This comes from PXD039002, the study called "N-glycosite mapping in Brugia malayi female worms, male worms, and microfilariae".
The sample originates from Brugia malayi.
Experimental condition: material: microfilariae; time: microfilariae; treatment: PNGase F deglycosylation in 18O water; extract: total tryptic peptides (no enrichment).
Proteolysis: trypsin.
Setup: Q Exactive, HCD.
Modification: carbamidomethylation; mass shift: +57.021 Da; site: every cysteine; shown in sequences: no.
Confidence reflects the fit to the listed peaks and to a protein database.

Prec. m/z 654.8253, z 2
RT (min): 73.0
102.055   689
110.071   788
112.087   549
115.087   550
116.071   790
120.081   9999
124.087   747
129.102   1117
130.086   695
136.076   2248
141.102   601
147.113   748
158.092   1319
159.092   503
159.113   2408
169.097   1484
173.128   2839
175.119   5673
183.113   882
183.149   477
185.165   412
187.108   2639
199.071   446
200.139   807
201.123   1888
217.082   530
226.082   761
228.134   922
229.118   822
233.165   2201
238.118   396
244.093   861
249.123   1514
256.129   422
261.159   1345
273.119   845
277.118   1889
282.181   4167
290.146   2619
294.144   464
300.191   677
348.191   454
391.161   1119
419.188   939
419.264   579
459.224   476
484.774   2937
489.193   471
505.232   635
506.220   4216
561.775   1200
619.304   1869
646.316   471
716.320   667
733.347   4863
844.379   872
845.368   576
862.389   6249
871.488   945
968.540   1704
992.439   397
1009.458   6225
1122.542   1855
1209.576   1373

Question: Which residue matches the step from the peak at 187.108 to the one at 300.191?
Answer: The gap comes to 113.083. The residue that fits is leucine or isoleucine (L/I), residue mass 113.084.

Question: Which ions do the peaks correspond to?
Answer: F immonium 120.081 | y7 862.389 | y8 1009.458 | y1 175.119 | y6 733.347 | y4 506.220 | b3-H2O 282.181 | internal-SL-CO 173.128 | b2 187.108 | y2 290.146 | a2 159.113 | internal-LF-CO 233.165 | internal-FE 277.118 | internal-SL 201.123 | y5 619.304 | y9 1122.542 | internal-FE-CO 249.123 | b2-H2O 169.097 | y10 1209.576 | internal-LF 261.159 | y1-NH3 158.092 | y9(2+) 561.775 | internal-FEN 391.161 | y3 419.188 | internal-NL 228.134 | internal-SL-H2O 183.113 | y7-H2O 844.379 | internal-EN 244.093 | y2-NH3 273.119 | internal-NL-CO 200.139 | internal-EN-H2O 226.082 | E immonium 102.055 | b3 300.191 | y6-NH3 716.320 | y8(2+) 505.232 | y7-NH3 845.368 | R-NH3 immonium 112.087 | internal-SE 217.082 | precursor-NH3(2+) 646.316 | y4-NH3 489.193 | internal-SLF 348.191 | internal-SE-H2O 199.071 | y8-NH3 992.439

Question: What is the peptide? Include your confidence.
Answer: VSLFENLSEDR 0.99

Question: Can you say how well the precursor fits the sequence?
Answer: Calculation gives m/z 654.8251, hence an error of +0.2 ppm.

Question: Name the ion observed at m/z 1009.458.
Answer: m/z 1009.458 represents y8, namely the last 8 residues (FENLSEDR), charge 1+.

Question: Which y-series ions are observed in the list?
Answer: y1, y2, y3, y4, y5, y6, y7, y8, y9 and y10.

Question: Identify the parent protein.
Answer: cGMP-dependent protein kinase egl-4 (Bma-pkg-1, A0A1U7F0T0), residues 378 to 388; the same sequence is also encoded elsewhere (other genes: 1).